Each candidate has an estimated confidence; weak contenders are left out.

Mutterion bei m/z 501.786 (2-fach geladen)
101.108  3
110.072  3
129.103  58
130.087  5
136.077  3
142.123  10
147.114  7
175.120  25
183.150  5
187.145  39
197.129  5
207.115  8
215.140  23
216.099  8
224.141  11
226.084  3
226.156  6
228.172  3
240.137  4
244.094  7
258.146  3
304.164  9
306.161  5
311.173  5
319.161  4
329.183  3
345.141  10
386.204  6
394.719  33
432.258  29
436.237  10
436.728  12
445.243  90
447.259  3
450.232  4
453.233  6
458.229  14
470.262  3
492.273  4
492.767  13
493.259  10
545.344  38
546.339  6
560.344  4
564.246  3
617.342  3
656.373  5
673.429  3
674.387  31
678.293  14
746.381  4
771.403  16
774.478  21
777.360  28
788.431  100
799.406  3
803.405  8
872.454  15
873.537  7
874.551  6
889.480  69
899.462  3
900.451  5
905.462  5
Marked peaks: 101.11 Imm-K; 175.12 y1; 187.15 a2; 197.13 b2-H2O; 215.14 b2; 216.10 internal-TN; 226.08 internal-NE-H2O; 240.14 internal-KE-H2O; 244.09 internal-NE; 258.15 internal-KE; 304.16 y2; 311.17 b3-H2O; 329.18 b3; 345.14 internal-TNE; 386.20 y6-NH3 2+; 394.72 y6 2+; 432.26 y3; 436.24 y7-H2O 2+; 436.73 y7-NH3 2+; 445.24 y7 2+; 458.23 b4; 545.34 y4; 656.37 y5-H2O; 674.39 y5; 771.40 y6-NH3; 788.43 y6; 872.45 y7-NH3; 889.48 y7
Top hit: ITNEIKER
Conf.: very high, 99%
Formula: C42H75N13O15
Cleavages seen: 7 of 7
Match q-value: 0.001
Residues whose order the peaks leave open: none

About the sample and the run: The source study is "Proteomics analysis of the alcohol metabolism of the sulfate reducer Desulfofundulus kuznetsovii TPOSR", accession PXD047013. The material is from Desulfofundulus sp. TPOSR. Conditions of this sample: strain: TPOSR (DSM 110707); genome: GCF_011393055.1; material: cells; treatment: methanol (20 mM) as electron donor; time: mid-exponential phase. The protease here was trypsin. Fragmentation was carried out by HCD, with Orbitrap Exploris 480 as the instrument.